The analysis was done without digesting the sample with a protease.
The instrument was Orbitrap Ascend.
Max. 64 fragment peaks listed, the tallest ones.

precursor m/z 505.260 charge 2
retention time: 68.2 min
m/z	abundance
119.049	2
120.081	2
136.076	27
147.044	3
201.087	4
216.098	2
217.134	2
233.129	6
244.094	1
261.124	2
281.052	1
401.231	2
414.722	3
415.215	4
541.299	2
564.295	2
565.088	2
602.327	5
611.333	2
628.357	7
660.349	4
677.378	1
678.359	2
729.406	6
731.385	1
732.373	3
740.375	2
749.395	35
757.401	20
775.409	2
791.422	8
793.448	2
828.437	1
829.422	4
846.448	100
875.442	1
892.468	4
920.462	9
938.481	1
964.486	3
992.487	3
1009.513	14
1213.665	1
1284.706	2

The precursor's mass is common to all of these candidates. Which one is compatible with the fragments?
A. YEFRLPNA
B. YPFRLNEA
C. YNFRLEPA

Option B. Count of matched b and y ions: 2 for A, 8 for B and 2 for C.

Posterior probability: 99%
Labelled peaks:
m/z 120.081: immonium F
m/z 136.076: immonium Y
m/z 201.087: y2-18
m/z 216.098: internal-NE-28
m/z 233.129: a2
m/z 244.094: internal-NE
m/z 261.124: b2
m/z 401.231: internal-PFR
m/z 414.722: y7-18^2
m/z 415.215: y7-17^2
m/z 564.295: b4
m/z 602.327: y5
m/z 628.357: internal-PFRLN
m/z 660.349: b5-17
m/z 677.378: b5
m/z 731.385: y6-18
m/z 732.373: y6-17
m/z 749.395: y6
m/z 757.401: internal-PFRLNE
m/z 791.422: b6
m/z 828.437: y7-18
m/z 829.422: y7-17
m/z 846.448: y7
m/z 892.468: a7
m/z 920.462: b7
m/z 1009.513: parent